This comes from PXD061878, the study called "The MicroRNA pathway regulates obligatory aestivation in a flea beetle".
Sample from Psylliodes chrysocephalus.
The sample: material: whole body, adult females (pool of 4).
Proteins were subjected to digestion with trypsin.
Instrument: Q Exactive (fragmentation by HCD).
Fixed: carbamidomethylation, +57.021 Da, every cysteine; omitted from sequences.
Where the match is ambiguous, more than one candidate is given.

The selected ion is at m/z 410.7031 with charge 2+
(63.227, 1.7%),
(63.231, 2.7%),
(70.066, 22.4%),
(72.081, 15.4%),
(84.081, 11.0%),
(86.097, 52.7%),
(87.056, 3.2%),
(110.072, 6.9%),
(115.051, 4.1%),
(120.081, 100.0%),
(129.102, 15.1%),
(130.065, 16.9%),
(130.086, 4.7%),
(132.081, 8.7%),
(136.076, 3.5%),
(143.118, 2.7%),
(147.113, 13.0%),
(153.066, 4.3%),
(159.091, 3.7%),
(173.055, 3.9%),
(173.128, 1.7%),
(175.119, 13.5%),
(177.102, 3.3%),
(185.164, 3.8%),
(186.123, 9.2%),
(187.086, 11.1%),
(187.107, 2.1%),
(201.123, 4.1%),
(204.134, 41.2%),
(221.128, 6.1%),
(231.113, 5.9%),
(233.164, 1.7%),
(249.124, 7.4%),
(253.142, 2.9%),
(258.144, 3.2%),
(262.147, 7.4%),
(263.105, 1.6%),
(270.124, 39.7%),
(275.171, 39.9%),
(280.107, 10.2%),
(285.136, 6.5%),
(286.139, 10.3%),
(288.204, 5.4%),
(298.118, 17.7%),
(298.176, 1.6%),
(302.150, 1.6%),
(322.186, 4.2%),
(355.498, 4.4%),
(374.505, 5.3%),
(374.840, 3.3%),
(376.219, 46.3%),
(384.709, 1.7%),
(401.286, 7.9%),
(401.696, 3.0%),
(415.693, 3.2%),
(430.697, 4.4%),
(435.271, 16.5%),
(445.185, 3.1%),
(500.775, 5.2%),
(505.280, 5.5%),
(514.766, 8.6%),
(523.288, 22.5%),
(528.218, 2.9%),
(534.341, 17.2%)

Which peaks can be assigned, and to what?
y1 = 147.113 | y2 = 204.134 | y3 = 275.171 | y4 = 376.219 | y5 = 523.288 | y5++ = 262.147 | b2 = 298.118 | b3 = 445.185 | y1-H2O = 129.102 | y1-NH3 = 130.086 | y2-H2O = 186.123 | y2-NH3 = 187.107 | y3-NH3 = 258.144 | y5-H2O = 505.280 | y5-H2O++ = 253.142 | b2-H2O = 280.107 | a2 = 270.124 | precursor-H2O++ = 401.696 | internal FT-CO = 221.128 | internal FT-H2O = 231.113 | internal FT = 249.124 | imm K-NH3 = 84.081 | imm F = 120.081 | imm W = 159.091

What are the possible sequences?
(pyro)-QWFTAGK
Est. probability: 0.99
Competing matches: -

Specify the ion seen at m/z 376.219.
Identity of m/z 376.219: y4 - the last 4 residues (TAGK), charge 1+.

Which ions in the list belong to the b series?
b2 and b3.

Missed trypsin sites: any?
No missed sites.